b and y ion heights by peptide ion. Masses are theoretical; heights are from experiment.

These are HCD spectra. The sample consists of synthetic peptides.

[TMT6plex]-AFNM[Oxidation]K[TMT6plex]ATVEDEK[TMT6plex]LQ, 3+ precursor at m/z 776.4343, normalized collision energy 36
147.076(11) = y1;
260.160(8) = y2;
301.207(73) = b1;
448.276(35) = b2;
533.810(13) = b5++;
562.319(30) = b3;
569.328(17) = b6++;
617.418(40) = y3;
619.852(19) = b7++;
669.386(21) = b8++;
709.354(3) = b4;
733.908(8) = b9++;
746.461(100) = y4;
791.421(24) = b10++;
809.974(32) = y10++;
855.942(8) = b11++;
861.488(33) = y5;
883.492(5) = y11++;
990.531(40) = y6;
1014.048(6) = y13++;
1089.599(32) = y7;
1190.647(27) = y8;
1261.684(19) = y9

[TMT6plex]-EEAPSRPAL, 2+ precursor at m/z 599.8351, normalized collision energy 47
132.102(4) = y1;
203.139(12) = y2;
300.192(43) = y3;
359.213(55) = b1;
450.243(12) = b6++;
456.293(4) = y4;
488.255(100) = b2;
498.769(2) = b7++;
534.288(2) = b8++;
559.292(94) = b3;
640.378(11) = y6;
656.345(7) = b4;
711.415(20) = y7;
743.377(13) = b5;
840.457(9) = y8

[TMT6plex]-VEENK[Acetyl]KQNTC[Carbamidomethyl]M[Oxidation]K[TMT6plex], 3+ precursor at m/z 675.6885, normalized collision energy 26
342.175(35) = y3++;
376.276(52) = y1;
392.698(30) = y4++;
500.287(32) = b6++;
523.311(66) = y2;
564.317(54) = b7++;
577.797(25) = y7++;
621.338(51) = b8++;
671.862(36) = b9++;
683.342(100) = y3;
784.389(68) = y4;
898.432(92) = y5;
1026.491(33) = y6;
1127.626(15) = b7

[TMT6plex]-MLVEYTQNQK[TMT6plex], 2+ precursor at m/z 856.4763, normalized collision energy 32
361.211(95) = b1;
376.276(51) = y1;
474.295(100) = b2;
504.334(27) = y2;
573.363(69) = b3;
618.377(40) = y3;
702.406(82) = b4;
746.436(27) = y4;
865.469(40) = b5;
966.517(25) = b6;
1010.547(47) = y6;
1094.575(17) = b7;
1139.589(64) = y7;
1208.618(15) = b8;
1238.658(41) = y8;
1336.677(10) = b9;
1351.742(36) = y9

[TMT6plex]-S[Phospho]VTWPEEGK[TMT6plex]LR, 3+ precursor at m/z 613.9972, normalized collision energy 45
175.119(100) = y1;
288.203(13) = y2;
351.745(49) = y4++;
397.169(28) = b1;
416.266(81) = y5++;
529.314(73) = y7++;
622.353(16) = y8++;
672.877(8) = y9++;
702.482(24) = y4;
722.411(5) = y10++;
831.525(17) = y5;
960.568(13) = y6;
1057.620(90) = y7;
1243.700(11) = y8;
1344.747(6) = y9

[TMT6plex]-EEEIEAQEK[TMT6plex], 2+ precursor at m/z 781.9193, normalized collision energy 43
359.213(53) = b1;
376.276(51) = y1;
488.255(49) = b2;
505.318(24) = y2;
617.298(100) = b3;
633.377(14) = y3;
704.414(26) = y4;
730.382(35) = b4;
833.457(14) = y5;
859.425(49) = b5;
930.462(19) = b6;
946.541(7) = y6;
1058.520(10) = b7;
1075.583(3) = y7;
1187.563(4) = b8;
1204.626(4) = y8

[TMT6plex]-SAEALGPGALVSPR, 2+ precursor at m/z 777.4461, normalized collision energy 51
175.119(36) = y1;
272.172(22) = y2;
317.202(52) = b1;
350.211(2) = y7++;
359.204(9) = y3;
388.239(36) = b2;
458.272(5) = y4;
517.282(100) = b3;
519.309(2) = y11++;
588.319(84) = b4;
642.393(1) = y6;
699.415(1) = y7;
701.403(29) = b5;
758.425(49) = b6;
796.468(2) = y8;
853.489(3) = y9;
855.477(1) = b7;
912.499(8) = b8;
966.573(1) = y10;
983.536(2) = b9;
1037.610(2) = y11

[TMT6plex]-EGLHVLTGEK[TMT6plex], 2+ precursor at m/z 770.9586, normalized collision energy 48
359.213(49) = b1;
376.276(30) = y1;
416.234(100) = b2;
505.318(4) = y2;
529.318(90) = b3;
562.340(20) = y3;
583.324(2) = b9++;
663.387(17) = y4;
666.377(76) = b4;
765.446(14) = b5;
776.472(15) = y5;
875.540(6) = y6;
878.530(4) = b6;
1012.599(2) = y7

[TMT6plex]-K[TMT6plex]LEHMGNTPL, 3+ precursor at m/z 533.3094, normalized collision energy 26
229.155(100) = y2;
330.202(5) = y3;
415.281(3) = b3++;
483.810(16) = b4++;
549.331(10) = b5++;
577.841(7) = b6++;
634.863(37) = b7++;
685.387(52) = b8++

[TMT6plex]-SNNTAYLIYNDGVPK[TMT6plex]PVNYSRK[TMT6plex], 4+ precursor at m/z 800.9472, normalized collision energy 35
376.276(26) = y1;
516.320(22) = y9+++;
545.288(4) = b3;
546.822(4) = y7++;
568.350(48) = y11+++;
644.707(4) = y13+++;
646.336(13) = b4;
699.062(17) = y14+++;
717.373(78) = b5;
736.756(4) = y15+++;
773.977(100) = y9++;
852.022(43) = y11++;
880.436(87) = b6;
896.515(4) = y5;
909.536(22) = y12++;
966.557(30) = y13++;
993.520(61) = b7;
1048.089(43) = y14++;
1092.636(22) = y7;
1104.631(17) = y15++;
1106.604(26) = b8;
1161.173(4) = y16++;
1498.738(4) = b11;
1546.947(9) = y9